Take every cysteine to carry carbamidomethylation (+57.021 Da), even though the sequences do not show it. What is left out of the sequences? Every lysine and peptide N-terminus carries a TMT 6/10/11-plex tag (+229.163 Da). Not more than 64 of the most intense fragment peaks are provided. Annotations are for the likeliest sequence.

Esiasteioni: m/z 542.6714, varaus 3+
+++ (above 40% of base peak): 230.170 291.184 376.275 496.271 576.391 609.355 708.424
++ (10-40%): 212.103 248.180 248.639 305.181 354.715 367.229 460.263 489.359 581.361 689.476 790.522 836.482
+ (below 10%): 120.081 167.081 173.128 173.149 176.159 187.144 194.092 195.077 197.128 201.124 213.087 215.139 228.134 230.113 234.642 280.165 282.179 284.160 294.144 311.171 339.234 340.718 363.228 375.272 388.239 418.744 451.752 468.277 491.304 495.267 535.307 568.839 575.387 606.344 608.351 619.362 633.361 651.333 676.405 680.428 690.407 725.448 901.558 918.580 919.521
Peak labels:
- y1+, 376.275
- y2+, 489.359
- y3+, 576.391
- y4+, 689.476
- y5+, 790.522
- y6+, 918.580
- b1+, 367.229
- b2+, 496.271
- b2++, 248.639
- b3+, 609.355
- b3++, 305.181
- b4+, 708.424
- b4++, 354.715
- b5+, 836.482
- b5++, 418.744
- y6-NH3+, 901.558
- b4-H2O+, 690.407
- b6-H2O+, 919.521
- b6-H2O++, 460.263
- a1+, 339.234
- a2+, 468.277
- a3+, 581.361
- a4+, 680.428
- internal-LS-CO, 173.128
- internal-TL-CO, 187.144
- internal-TL-H2O, 197.128
- internal-LS, 201.124
- internal-QT-H2O, 212.103
- internal-TL, 215.139
- internal-VQ, 228.134
- internal-QT, 230.113
- whole tag, 230.170
Assignment: HEIVQTLSLK
Confidence: almost certain
Molecular formula: C68[13C]8H130N16[15N]2O20
Theoretical neutral mass: 1624.9918 Da
Precursor error: +0.4 ppm
Intensity explained: 79%
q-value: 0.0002
Source protein: Methanethiol oxidase (SELENBP1, Q13228)

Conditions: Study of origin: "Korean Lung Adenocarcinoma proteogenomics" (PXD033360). Species of origin: Homo sapiens. Experimental condition: material: lung tissue; clinical group: never-smoker lung adenocarcinoma without EGFR or ALK alteration; extract: tryptic peptides, high-pH reversed-phase fraction, global proteome; fraction: 19. The enzyme used for digestion was trypsin. The measurements used Q Exactive as the mass spectrometer and HCD for fragmentation.